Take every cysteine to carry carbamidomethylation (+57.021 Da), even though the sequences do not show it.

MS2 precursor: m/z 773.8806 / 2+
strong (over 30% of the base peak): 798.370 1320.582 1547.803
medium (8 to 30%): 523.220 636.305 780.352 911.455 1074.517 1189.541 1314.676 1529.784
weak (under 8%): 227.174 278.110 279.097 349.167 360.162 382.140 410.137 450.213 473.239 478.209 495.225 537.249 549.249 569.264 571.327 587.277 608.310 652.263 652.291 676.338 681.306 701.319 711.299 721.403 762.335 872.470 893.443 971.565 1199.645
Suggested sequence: LIMDYIPNHTSDK
Match confidence: very high, 99%
Calculated mass: 1545.7497 Da
Precursor mass error: -2.0 ppm
Intensity explained: 61%
Bonds covered: 9 of 12
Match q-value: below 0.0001
Order not fixed by the main ion series: S11-K13
Annotation: b2+ at 227.17 | internal DY at 279.10 | y3+ at 349.17 | internal MDY at 410.14 | y4+ at 450.21 | b4+ at 473.24 | internal IMDY at 523.22 | y5-H2O+ at 569.26 | y5+ at 587.28 | a5+ at 608.31 | b5+ at 636.31 | internal PNHTSD at 652.26 | y6+ at 701.32 | y7-H2O+ at 780.35 | y7+ at 798.37 | y8-H2O+ at 893.44 | y8+ at 911.46 | y9+ at 1074.52 | y10+ at 1189.54 | y11+ at 1320.58

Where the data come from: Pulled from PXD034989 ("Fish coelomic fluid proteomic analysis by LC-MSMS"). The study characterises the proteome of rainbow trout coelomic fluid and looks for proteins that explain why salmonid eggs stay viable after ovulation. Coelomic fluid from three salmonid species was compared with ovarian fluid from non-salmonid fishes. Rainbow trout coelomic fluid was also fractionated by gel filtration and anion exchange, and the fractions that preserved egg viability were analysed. Peptides were generated by digestion with trypsin. Acquisition was done on timsTOF Pro.